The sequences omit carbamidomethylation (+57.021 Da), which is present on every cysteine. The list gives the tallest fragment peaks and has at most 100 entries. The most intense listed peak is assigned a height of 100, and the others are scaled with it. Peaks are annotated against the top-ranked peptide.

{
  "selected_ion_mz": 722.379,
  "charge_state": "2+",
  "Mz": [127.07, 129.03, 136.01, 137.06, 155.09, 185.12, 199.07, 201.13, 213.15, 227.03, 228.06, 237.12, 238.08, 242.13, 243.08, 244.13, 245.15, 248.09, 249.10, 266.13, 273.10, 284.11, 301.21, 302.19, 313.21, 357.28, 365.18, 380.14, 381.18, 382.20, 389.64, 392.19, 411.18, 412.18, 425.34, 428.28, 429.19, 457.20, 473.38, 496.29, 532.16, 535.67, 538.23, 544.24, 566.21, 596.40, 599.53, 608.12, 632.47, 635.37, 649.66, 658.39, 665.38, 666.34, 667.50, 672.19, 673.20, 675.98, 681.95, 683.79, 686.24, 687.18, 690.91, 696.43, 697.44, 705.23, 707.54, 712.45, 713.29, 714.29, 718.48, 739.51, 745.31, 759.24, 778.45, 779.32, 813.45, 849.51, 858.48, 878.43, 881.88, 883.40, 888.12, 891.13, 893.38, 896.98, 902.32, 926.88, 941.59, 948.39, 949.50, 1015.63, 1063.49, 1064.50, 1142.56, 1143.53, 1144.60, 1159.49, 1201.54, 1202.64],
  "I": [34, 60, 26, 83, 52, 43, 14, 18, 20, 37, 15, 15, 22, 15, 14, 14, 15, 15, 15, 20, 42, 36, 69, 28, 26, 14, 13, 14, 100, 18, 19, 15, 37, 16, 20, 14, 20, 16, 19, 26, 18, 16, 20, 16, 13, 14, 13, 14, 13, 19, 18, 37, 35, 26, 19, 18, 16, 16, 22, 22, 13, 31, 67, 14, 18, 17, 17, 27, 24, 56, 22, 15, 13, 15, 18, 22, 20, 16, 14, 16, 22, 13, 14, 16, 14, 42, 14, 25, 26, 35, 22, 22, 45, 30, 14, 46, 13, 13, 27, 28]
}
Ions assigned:
m/z 155.09: y1
m/z 284.11: y2
m/z 381.18: y3
m/z 496.29: y4
m/z 666.34: y6
m/z 779.32: y7
m/z 878.43: y8
m/z 1015.63: y9
m/z 1143.53: y10
m/z 301.21: b2
m/z 429.19: b3
m/z 566.21: b4
m/z 665.38: b5
m/z 778.45: b6
m/z 948.39: b8
m/z 1063.49: b9
m/z 137.06: y1-H2O
m/z 266.13: y2-H2O
m/z 411.18: b3-H2O
m/z 1142.56: b10-H2O
m/z 273.10: a2
m/z 538.23: a4
m/z 714.29: p-NH3 2+
m/z 136.01: Imm-Y
m/z 382.20: y3 M+1
m/z 949.50: b8 M+1
m/z 1064.50: b9 M+1
m/z 1144.60: y10 M+1
Putative peptide: HYQHVLAVDPEK(+8)
Conf.: confident, 99%
Alternative assignments: none
Formula: C59[13C]6H98N16[15N]2O19
Calculated monoisotopic mass: 1442.7398 Da
Intensity explained: 40%
Source protein: Amyloid beta precursor like protein 2 (APLP2, Q06481)
Organism: Homo sapiens
Neutral mass: 1442.743 Da

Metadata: Origin (species): Homo sapiens. The instrument in this experiment was Orbitrap Fusion. Fragment tolerance: 0.5 m/z.